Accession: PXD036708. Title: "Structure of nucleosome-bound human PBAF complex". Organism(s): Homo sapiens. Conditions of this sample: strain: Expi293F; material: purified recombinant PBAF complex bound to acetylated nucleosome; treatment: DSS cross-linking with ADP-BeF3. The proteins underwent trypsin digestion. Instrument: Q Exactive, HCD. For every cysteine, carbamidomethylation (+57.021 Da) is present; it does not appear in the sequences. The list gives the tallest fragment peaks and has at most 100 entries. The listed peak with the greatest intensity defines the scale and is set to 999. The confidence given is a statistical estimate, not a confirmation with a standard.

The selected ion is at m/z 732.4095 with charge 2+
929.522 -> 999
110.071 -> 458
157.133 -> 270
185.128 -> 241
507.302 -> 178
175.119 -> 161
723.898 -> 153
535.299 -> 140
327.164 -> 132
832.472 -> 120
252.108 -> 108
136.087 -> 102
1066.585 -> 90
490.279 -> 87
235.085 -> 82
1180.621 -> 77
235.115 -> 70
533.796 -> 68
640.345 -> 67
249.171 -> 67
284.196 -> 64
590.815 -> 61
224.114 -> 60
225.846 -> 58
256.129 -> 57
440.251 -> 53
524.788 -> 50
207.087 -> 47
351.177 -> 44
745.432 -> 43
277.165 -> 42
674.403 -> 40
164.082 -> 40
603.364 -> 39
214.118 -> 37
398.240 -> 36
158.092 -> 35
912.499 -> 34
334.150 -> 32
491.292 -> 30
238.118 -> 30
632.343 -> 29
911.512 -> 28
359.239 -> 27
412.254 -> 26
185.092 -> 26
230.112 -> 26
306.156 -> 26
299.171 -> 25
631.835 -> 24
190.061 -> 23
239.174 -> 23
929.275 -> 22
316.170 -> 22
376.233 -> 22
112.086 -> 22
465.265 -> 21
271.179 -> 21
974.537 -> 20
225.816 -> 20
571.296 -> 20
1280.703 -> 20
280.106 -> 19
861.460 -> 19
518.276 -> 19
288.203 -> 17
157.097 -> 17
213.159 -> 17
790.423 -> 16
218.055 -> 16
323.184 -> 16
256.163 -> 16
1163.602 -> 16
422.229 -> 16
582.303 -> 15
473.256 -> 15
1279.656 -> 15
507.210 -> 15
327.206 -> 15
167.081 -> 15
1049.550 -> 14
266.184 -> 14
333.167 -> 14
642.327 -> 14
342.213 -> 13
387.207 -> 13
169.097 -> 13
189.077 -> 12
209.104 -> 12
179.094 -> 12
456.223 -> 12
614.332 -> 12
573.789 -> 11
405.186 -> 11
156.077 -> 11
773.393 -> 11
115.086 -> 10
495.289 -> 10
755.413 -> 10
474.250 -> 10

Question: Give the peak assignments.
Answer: y1 +R 175.119; y2 +L 288.203; y3 +A 359.239; y4 +M 490.279; y5 +L 603.364; y6 +A 674.403; y7 +A 745.432; y8 +S 832.472; y9 +P 929.522; y9^2+ 465.265; y10 +H 1066.585; y10^2+ 533.796; y11 +N 1180.621; y11^2+ 590.815; y12^2+ +V 640.345; b2 +AI 185.128; b3 +V 284.196; b4 +N 398.240; b5 +H 535.299; b6 +P 632.343; b8 +SA 790.423; b9 +A 861.460; b10 +L 974.537; y1-17 158.092; y2-17 271.179; y3-17 342.213; y4-17 473.256; y9-18 911.512; y9-17 912.499; y10-17 1049.550; y10-18^2+ 524.788; y11-17 1163.602; y11-17^2+ 582.303; y12-17^2+ 631.835; b3-18 266.184; b5-17 518.276; b6-18 614.332; b8-17 773.393; b9-18^2+ 422.229; a2 157.133; a5 507.302; prec-17^2+ 723.898; internal-PS-28 157.097; internal-PS-18 167.081; internal-PS 185.092; internal-IV 213.159; internal-VN 214.118; internal-NH-28 224.114; internal-SAA 230.112; internal-PSA-18 238.118; internal-NH 252.108; internal-PSA 256.129; internal-AAL 256.163; internal-ALM 316.170; internal-PSAA 327.164; internal-VNH 351.177; internal-AALM 387.207; internal-PSAAL 440.251; imm H 110.071; imm R-17 112.086

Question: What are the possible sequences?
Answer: AIVNHPSAALMALR
Match probability: 0.99

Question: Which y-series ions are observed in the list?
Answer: y1, y2, y3, y4, y5, y6, y7, y8, y9, y10, y11 and y12.

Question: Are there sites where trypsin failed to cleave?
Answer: None present.

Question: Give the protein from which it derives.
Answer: AT-rich interactive domain-containing protein 2 (ARID2, Q68CP9), residues 1732 to 1745.